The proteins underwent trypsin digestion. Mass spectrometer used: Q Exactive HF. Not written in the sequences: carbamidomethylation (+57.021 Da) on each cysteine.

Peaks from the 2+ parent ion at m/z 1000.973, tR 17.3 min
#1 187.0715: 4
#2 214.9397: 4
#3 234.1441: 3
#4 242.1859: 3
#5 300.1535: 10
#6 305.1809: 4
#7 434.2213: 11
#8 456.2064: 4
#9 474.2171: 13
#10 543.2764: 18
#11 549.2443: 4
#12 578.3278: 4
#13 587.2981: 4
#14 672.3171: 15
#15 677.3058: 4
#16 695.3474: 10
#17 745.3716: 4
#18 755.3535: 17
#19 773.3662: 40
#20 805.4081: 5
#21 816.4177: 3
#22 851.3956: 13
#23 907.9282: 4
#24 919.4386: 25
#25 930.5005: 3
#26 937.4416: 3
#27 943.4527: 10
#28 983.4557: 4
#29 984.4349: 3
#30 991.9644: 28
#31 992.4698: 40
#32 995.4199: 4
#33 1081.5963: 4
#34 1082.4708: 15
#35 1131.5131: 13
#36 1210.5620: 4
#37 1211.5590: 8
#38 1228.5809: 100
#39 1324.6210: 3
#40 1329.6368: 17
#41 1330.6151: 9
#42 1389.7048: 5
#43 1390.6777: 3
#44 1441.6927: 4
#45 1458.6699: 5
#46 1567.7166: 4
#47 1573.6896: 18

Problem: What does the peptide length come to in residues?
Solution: Number of residues: 18.

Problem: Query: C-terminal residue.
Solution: Lysine, written K.

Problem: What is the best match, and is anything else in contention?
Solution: DALKDETPPDNKQDEASK
Conf.: firm

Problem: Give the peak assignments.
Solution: [(234.1441, "y(2)"), (305.1809, "y(3)"), (434.2213, "y(4)"), (549.2443, "y(5)"), (677.3058, "y(6)"), (805.4081, "y(7)"), (919.4386, "y(8)"), (1131.5131, "y(10)"), (1228.5809, "y(11)"), (1329.6368, "y(12)"), (1458.6699, "y(13)"), (1573.6896, "y(14)"), (851.3956, "y(15)²⁺"), (907.9282, "y(16)²⁺"), (943.4527, "y(17)²⁺"), (187.0715, "b(2)"), (300.1535, "b(3)"), (543.2764, "b(5)"), (672.3171, "b(6)"), (773.3662, "b(7)"), (1324.6210, "b(12)"), (1567.7166, "b(14)"), (1210.5620, "y(11)-H2O"), (1211.5590, "y(11)-NH3"), (755.3535, "b(7)-H2O"), (745.3716, "a(7)"), (991.9644, "precursor-H2O²⁺"), (992.4698, "precursor-NH3²⁺"), (242.1859, "internal LK"), (474.2171, "internal KDET")]

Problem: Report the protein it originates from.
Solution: Failed axon connections (A0A7M7HDJ2), residues 27 to 44; number of other genes with the same peptide: 1.

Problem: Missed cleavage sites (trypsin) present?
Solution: 2, after K4 and K12.